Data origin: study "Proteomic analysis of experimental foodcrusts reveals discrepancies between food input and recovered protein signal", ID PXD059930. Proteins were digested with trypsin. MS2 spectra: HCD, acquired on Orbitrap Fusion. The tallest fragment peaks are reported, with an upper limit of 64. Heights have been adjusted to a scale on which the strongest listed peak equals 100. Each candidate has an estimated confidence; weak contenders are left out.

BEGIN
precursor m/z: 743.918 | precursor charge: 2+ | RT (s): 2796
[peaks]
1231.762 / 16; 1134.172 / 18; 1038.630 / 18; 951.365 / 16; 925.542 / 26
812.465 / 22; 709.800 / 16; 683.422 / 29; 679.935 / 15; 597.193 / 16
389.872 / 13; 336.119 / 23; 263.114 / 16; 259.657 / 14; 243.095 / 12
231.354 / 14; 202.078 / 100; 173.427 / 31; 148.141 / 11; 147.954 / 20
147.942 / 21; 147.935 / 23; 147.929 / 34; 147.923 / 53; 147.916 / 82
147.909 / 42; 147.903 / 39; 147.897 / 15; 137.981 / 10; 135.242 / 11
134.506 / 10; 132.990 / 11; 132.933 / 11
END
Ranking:
  DYGILLEGPGIALR: fairly high
Mods: none
Chemical formula: C68H111N17O20
Monoisotopic mass: 1485.8191 Da
Cleavages seen: 5 of 13
Source protein: Thioredoxin-dependent peroxide reductase, mitochondrial (PRDX3, B5XFI4)
Residues: 165-178
Organism: Salmo salar
Identified fragments: {"336.119": "b3+", "683.422": "y7+", "812.465": "y8+", "925.542": "y9+", "1038.630": "y10+"}